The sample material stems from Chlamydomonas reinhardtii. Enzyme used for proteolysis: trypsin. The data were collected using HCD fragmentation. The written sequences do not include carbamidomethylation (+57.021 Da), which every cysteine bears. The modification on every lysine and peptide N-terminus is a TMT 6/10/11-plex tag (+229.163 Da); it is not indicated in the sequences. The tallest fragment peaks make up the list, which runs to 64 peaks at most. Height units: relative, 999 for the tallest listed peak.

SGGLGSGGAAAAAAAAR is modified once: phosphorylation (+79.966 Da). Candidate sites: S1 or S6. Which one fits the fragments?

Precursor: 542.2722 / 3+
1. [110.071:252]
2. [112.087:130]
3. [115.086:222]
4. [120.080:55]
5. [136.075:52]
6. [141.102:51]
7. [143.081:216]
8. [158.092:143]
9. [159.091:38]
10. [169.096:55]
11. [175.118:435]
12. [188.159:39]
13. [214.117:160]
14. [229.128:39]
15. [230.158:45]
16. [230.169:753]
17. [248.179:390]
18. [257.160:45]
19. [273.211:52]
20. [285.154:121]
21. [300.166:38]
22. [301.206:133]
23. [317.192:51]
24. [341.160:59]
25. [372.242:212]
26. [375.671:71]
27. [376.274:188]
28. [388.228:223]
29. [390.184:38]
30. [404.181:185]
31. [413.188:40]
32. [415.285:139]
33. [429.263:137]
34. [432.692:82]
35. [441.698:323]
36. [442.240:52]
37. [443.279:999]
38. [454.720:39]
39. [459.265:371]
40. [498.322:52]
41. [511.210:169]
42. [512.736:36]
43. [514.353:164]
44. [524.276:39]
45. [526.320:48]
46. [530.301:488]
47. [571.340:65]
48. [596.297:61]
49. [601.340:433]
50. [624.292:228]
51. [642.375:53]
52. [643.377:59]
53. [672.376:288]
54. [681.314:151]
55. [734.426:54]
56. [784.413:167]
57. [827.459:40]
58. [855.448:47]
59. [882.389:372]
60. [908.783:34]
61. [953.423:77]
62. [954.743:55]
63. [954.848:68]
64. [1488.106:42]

Ion(s) b3 at 511.210, b4 at 624.292 and b5 at 681.314: match for S1, no match for S6. The peptide is S(ph)GGLGSGGAAAAAAAAR, with the modification on S1.

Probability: 99%
Marked peaks: 230.169 = intact tag | 530.301 = y6 | 175.118 = y1 | 601.340 = y7 | 882.389 = b8 | 459.265 = y5 | 672.376 = y8 | 624.292 = b4 | 388.228 = y4 | 511.210 = b3 | 784.413 = b8-H3PO4 | 214.117 = internal AAA | 681.314 = b5 | 158.092 = y1-NH3 | 112.087 = imm(R-NH3) | 285.154 = internal GGLG | 953.423 = b9 | 596.297 = a4 | 442.240 = y5-NH3 | 317.192 = y3 | 526.320 = b4-H3PO4 | 855.448 = b9-H3PO4 | 229.128 = y2-NH3 | 300.166 = y3-NH3